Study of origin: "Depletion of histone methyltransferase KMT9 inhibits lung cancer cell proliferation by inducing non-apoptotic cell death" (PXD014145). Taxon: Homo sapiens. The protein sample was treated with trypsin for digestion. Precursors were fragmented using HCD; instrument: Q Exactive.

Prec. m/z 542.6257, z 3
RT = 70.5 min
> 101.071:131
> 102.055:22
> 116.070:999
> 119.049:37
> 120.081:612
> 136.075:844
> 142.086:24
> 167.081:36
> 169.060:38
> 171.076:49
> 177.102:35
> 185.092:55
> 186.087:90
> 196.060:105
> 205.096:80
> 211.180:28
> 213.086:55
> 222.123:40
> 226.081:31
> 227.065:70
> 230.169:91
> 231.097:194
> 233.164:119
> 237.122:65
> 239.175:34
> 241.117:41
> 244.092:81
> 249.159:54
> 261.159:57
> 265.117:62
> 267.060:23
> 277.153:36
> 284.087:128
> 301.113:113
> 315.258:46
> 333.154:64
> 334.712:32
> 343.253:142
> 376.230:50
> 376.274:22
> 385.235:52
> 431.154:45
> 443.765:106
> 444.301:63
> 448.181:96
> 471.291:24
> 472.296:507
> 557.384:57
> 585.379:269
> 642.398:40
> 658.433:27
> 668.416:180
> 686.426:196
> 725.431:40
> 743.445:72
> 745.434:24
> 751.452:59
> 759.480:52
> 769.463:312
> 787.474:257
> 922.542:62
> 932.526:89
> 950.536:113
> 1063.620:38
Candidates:
1) [+229.1629]-LELTTYLFGQDP (prob. 99%)
Modifications: a TMT 6/10/11-plex tag on the N-terminus
Elemental formula: C73[13C]4H117N14[15N]O23
Calculated mass: 1624.8551 Da
Intensity explained: 83%
Cleavages seen: 9 of 11
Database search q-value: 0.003
Protein match: Sigma non-opioid intracellular receptor 1 (SIGMAR1, Q99720)
Stretches of unproven order: F8-Q10
Identified fragments:
Q immonium: 101.071
E immonium: 102.055
y1: 116.070
F immonium: 120.081
Y immonium: 136.075
FG-CO internal: 177.102
GQ internal: 186.087
FG internal: 205.096
y2-H2O: 213.086
cleaved tag: 230.169
y2: 231.097
LF-CO internal: 233.164
TY-CO internal: 237.122
QD internal: 244.092
YL-CO internal: 249.159
LF internal: 261.159
TY internal: 265.117
YL internal: 277.153
GQD internal: 301.113
a1: 315.258
FGQ internal: 333.154
b1: 343.253
a2: 444.301
FGQD internal: 448.181
b2: 472.296
a3: 557.384
b3: 585.379
a4: 658.433
b4-H2O: 668.416
b4: 686.426
a5: 759.480
b5-H2O: 769.463
b5: 787.474
a6: 922.542
b6-H2O: 932.526
b6: 950.536
b7: 1063.620